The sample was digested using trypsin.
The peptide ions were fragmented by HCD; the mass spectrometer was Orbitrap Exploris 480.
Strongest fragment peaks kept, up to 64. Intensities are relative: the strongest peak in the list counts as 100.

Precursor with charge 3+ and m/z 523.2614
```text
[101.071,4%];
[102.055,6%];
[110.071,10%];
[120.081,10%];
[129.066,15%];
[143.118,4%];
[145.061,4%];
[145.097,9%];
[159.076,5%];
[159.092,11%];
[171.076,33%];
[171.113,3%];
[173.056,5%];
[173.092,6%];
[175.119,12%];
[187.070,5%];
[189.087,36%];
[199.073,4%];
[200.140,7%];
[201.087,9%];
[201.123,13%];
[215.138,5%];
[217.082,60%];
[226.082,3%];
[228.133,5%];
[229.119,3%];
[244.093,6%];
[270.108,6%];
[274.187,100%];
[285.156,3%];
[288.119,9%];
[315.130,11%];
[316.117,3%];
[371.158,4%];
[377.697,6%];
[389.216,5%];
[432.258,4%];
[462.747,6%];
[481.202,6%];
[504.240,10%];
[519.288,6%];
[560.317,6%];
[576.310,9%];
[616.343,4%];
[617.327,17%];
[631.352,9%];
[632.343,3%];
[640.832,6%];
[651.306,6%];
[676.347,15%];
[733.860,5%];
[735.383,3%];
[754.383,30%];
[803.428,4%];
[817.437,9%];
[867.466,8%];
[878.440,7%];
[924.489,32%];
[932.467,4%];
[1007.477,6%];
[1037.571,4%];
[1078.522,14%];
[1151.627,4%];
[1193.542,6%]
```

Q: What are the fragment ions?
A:
102.055  E immonium
110.071  H immonium
143.118  LG-CO internal
159.076  DA-CO internal
171.113  LG internal
173.092  AE-CO internal
175.119  y1
187.070  DA internal
189.087  a2
199.073  b2-H2O
200.140  NL-CO internal
201.087  AE internal
201.123  ID-CO internal
217.082  b2
226.082  EN-H2O internal
228.133  NL internal
229.119  ID internal
244.093  EN internal
270.108  b3-H2O
274.187  y2
285.156  NLG internal
288.119  b3
315.130  AEN internal
377.697  y6++
389.216  y3
462.747  y8++
481.202  HIDD internal
504.240  y4
519.288  y9++
576.310  y10++
617.327  y5
640.832  y11++
676.347  y12++
733.860  y13++
754.383  y6
867.466  y7
924.489  y8
1037.571  y9
1151.627  y10

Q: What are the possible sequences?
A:
1) TDAENLGLHIDDVR | 99%

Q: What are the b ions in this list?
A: b2 and b3.

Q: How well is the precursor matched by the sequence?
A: Since the calculated m/z is 523.2619, the error works out to -0.9 ppm.

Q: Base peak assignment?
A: m/z: 274.187 | Ion: y2 | Description: the last 2 residues (VR), charge 1+

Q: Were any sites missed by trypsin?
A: Zero missed sites.